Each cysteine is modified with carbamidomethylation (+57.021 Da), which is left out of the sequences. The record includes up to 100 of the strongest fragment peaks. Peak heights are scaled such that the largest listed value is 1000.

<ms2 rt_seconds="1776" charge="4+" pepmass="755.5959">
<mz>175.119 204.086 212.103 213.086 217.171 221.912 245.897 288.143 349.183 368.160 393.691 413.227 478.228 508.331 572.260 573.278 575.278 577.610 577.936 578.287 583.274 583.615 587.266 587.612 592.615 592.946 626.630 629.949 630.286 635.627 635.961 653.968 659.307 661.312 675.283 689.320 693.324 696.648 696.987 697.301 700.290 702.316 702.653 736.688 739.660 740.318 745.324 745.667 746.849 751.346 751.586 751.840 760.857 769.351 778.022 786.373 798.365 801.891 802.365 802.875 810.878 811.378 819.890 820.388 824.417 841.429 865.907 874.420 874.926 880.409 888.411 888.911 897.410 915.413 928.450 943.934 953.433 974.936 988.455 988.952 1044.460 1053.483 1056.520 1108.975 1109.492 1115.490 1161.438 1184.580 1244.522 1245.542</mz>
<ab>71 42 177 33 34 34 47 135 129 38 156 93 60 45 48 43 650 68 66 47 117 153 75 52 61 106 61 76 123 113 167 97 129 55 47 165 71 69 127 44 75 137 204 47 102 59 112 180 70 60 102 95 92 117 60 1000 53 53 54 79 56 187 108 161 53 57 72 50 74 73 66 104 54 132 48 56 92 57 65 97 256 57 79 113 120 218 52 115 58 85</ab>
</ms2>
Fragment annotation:
786.373,y(7)+
575.278,y(5)+
1044.460,y(9)+
1115.490,y(10)+
702.653,b(18)+++ iso1
811.378,b(14)-NH3++
212.103,int(PN)
635.961,b(16)+++ iso1
689.320,y(6)+
820.388,b(14)++ iso1
393.691,y(7)++
702.316,b(18)+++
288.143,y(5)++
915.413,y(8)+
349.183,y(3)+
659.307,b(17)+++
769.351,b(13)++
1184.580,b(10)+
635.627,b(16)+++
1108.975,b(19)-NH3++
745.324,b(19)+++
819.890,b(14)++
592.946,b(15)+++ iso1
888.911,b(15)++ iso1
988.952,b(17)++ iso1
413.227,b(3)+
760.857,b(13)-NH3++
1056.520,b(9)+
175.119,y(1)+
888.411,b(15)++
988.455,b(17)++
592.615,b(15)+++
478.228,y(4)+
751.346,precursor-NH3++++
1244.522,y(11)+
841.429,b(7)+
810.878,b(14)-H2O++
943.934,b(16)-H2O++
661.312,b(11)++
897.410,y(8)-H2O+
824.417,b(7)-NH3+
928.450,b(8)+
What it could be:
1. QQRPPSFSQQHSETHEAEEPNPESSR: high
Monoisotopic mass: 3018.3452 Da | Error: +3.1 ppm | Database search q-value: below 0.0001 | Protein's organism: Zalophus californianus | Measured neutral mass: 3018.354 Da

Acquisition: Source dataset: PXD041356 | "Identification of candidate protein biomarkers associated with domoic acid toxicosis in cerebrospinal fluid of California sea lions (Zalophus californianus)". Taxon: Zalophus californianus. Conditions of this sample: material: cerebrospinal fluid; setting: stranded animals in rehabilitation, collected post-mortem. Proteolysis: trypsin. MS/MS acquired on Orbitrap Fusion Lumos.